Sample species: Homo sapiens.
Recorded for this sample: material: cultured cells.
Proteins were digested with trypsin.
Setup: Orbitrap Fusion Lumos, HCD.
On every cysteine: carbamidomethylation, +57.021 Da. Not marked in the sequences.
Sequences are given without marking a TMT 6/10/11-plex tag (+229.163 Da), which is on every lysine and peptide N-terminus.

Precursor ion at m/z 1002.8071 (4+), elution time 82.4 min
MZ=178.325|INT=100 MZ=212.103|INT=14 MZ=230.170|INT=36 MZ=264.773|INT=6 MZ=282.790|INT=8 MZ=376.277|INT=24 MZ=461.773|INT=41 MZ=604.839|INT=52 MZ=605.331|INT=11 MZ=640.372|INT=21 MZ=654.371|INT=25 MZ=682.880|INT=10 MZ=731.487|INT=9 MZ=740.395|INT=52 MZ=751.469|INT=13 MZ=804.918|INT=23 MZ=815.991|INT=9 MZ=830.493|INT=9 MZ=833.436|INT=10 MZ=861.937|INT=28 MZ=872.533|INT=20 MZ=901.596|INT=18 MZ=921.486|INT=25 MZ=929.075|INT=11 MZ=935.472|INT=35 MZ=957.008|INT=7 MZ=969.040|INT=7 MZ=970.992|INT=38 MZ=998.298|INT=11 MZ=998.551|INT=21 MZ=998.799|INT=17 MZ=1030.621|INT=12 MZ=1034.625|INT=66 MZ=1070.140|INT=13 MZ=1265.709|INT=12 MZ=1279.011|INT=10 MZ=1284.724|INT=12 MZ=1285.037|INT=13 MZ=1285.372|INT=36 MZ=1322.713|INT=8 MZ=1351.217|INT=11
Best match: YGKDATNVGDEGGFAPNILENKEGLELLK
Estimated confidence: very strong
Modifications: only the fixed ones
Molecular formula: C168[13C]16H295N39[15N]4O55
Calculated mass: 4007.2027 Da
Mass error: -0.8 ppm
Matched intensity: 67%
Bond coverage: 18 of 28
Protein match: Alpha-enolase (ENO1, P06733)
Protein positions: 200-228
Order not shown by the fragments: Y1-D4, A5-N7, P16-N17, N21-K22, G24-L25, E26-L28
Marked peaks: 1034.625: y14 2+; 604.839: b7 2+; 740.395: b10 2+; 461.773: b4 2+; 970.992: b15 2+; 230.170: whole tag; 935.472: b14 2+; 861.937: b13 2+; 654.371: b8 2+; 376.277: y1; 804.918: b11 2+; 998.551: precursor-NH3 4+; 872.533: y11 2+; 901.596: y6; 998.799: precursor-NH3 4+ M+1; 212.103: internal PN; 751.469: y9 2+; 1070.140: y15 2+; 1030.621: y7; 998.298: precursor-H2O 4+; 929.075: y12 2+; 833.436: b12 2+; 682.880: b9 2+; 815.991: y10 2+; 731.487: y4